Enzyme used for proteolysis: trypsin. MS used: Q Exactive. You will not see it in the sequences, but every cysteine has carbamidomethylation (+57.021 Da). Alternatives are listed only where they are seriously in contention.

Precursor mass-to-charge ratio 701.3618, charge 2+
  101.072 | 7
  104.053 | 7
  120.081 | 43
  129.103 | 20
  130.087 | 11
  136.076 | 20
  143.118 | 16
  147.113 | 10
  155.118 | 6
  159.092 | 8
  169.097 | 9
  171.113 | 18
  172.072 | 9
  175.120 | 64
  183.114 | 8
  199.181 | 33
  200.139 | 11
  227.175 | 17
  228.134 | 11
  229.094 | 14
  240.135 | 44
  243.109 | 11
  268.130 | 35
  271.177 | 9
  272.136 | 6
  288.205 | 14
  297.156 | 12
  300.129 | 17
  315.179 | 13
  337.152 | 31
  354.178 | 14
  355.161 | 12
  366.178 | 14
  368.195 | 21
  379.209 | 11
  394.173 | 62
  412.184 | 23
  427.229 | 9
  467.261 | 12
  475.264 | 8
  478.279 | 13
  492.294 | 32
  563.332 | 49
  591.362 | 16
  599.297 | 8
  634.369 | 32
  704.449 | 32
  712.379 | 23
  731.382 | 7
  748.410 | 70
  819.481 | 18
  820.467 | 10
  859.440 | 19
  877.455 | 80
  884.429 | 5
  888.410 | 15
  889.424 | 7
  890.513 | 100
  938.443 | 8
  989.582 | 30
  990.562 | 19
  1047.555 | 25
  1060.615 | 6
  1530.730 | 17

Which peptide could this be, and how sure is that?
(pyro)-QGVSGLENAAGFIR, very high

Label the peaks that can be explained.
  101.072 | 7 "imm(Q)"
  104.053 | 7 "?"
  120.081 | 43 "imm(F)"
  129.103 | 20 "?"
  130.087 | 11 "?"
  136.076 | 20 "?"
  143.118 | 16 "?"
  147.113 | 10 "?"
  155.118 | 6 "?"
  159.092 | 8 "?"
  169.097 | 9 "?"
  171.113 | 18 "?"
  172.072 | 9 "?"
  175.120 | 64 "y1"
  183.114 | 8 "?"
  199.181 | 33 "?"
  200.139 | 11 "?"
  227.175 | 17 "?"
  228.134 | 11 "?"
  229.094 | 14 "?"
  240.135 | 44 "a3"
  243.109 | 11 "?"
  268.130 | 35 "b3"
  271.177 | 9 "y2-NH3"
  272.136 | 6 "?"
  288.205 | 14 "y2"
  297.156 | 12 "?"
  300.129 | 17 "?"
  315.179 | 13 "?"
  337.152 | 31 "b4-H2O"
  354.178 | 14 "?"
  355.161 | 12 "b4"
  366.178 | 14 "?"
  368.195 | 21 "?"
  379.209 | 11 "?"
  394.173 | 62 "b5-H2O"
  412.184 | 23 "b5"
  427.229 | 9 "?"
  467.261 | 12 "?"
  475.264 | 8 "y4-NH3"
  478.279 | 13 "?"
  492.294 | 32 "y4"
  563.332 | 49 "y5"
  591.362 | 16 "?"
  599.297 | 8 "?"
  634.369 | 32 "y6"
  704.449 | 32 "?"
  712.379 | 23 "?"
  731.382 | 7 "y7-NH3"
  748.410 | 70 "y7"
  819.481 | 18 "?"
  820.467 | 10 "?"
  859.440 | 19 "y8-H2O"
  877.455 | 80 "y8"
  884.429 | 5 "?"
  888.410 | 15 "?"
  889.424 | 7 "?"
  890.513 | 100 "?"
  938.443 | 8 "?"
  989.582 | 30 "?"
  990.562 | 19 "?"
  1047.555 | 25 "y10"
  1060.615 | 6 "?"
  1530.730 | 17 "?"
Likely co-fragmented peptide: LGGNAVADIIVFGR/2 at m/z 701.40, with b2 171.113, b3 228.134, y3 379.209, y4 478.279, y5 591.362, y6 704.449, y8 890.513, y9 989.582, y10 1060.615